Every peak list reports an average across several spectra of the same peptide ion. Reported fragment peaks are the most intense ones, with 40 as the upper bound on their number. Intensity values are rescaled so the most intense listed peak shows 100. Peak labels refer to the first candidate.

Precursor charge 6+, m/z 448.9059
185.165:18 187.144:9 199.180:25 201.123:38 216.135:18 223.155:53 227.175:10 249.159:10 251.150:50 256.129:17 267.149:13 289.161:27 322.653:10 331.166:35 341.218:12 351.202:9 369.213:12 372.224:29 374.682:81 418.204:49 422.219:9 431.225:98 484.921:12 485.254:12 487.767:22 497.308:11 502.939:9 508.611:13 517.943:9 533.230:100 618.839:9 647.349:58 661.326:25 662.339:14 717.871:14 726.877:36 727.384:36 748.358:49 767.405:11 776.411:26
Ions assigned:
- 289.161: y3
- 418.204: y4
- 533.230: y5
- 661.326: y6
- 331.166: y6++
- 748.358: y7
- 374.682: y7++
- 431.225: y8++
- 487.767: y9++
- 256.129: b3
- 369.213: b4
- 497.308: b5
- 249.159: b5++
- 618.839: b11++
- 726.877: b13++
- 484.921: b13+++
- 776.411: b14++
- 517.943: b14+++
- 322.653: y6-NH3++
- 422.219: y8-H2O++
- 351.202: b4-H2O
- 717.871: b13-H2O++
- 767.405: b14-H2O++
- 341.218: a4
- 199.180: internal IL-CO
- 201.123: internal LS
- 216.135: internal SK
- 227.175: internal IL
- 485.254: b13+++ isotope
- 662.339: y6 isotope
- 727.384: b13++ isotope
Putative peptide: PGTIKPHTKFESEVYILSKDEGGR - confident, 99%
Modifications: none
Intensity explained: 77%
Bond coverage: 13 of 23

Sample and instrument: Biological source: Escherichia coli. Fragmentation type: HCD.